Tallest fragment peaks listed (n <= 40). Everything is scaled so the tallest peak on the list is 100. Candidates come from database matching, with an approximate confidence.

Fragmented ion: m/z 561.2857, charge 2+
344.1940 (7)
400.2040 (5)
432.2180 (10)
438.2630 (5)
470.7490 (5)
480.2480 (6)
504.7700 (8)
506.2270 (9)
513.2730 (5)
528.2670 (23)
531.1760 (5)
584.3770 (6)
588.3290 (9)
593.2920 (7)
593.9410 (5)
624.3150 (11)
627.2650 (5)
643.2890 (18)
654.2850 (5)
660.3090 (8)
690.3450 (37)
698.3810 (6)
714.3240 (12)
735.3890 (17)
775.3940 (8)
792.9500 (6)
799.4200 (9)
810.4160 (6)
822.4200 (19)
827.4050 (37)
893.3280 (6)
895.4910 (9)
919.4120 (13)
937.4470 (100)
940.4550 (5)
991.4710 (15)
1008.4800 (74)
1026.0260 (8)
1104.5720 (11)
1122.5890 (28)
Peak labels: 432.22 [y3 +HLY], 588.33 [y4 +R], 735.39 [y5 +F], 822.42 [y6 +S], 937.45 [y7 +D], 1008.48 [y8 +A], 690.35 [b6], 827.41 [b7 +H], 470.75 [b8++ +L], 991.47 [y8-NH3], 799.42 [a7], 506.23 [int(DSFR)], 528.27 [int(SFRH)]
Likeliest peptide: LADSFRHLY (prob. 0.99)
Modified residues: none
Elemental formula: C52H76N14O14
Calculated monoisotopic mass: 1120.5665 Da
Precursor mass error: -8.6 ppm
Intensity explained: 62%
Bond coverage: 8 of 8
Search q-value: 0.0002
Protein: DNA repair nuclease/redox regulator APEX1 (APEX1, P27695)
Location: 249-257
Organism: Homo sapiens
Residues whose order the peaks leave open: none

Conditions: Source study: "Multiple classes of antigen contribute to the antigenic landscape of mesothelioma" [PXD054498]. Sample species: Homo sapiens. Sample conditions: material: pleural effusion cells; clinical group: epithelioid malignant pleural mesothelioma; extract: HLA class I peptides (W6/32 immunoprecipitation). The peptides were analyzed without enzymatic digestion. Instrument = Bruker Daltonics timsTOF series.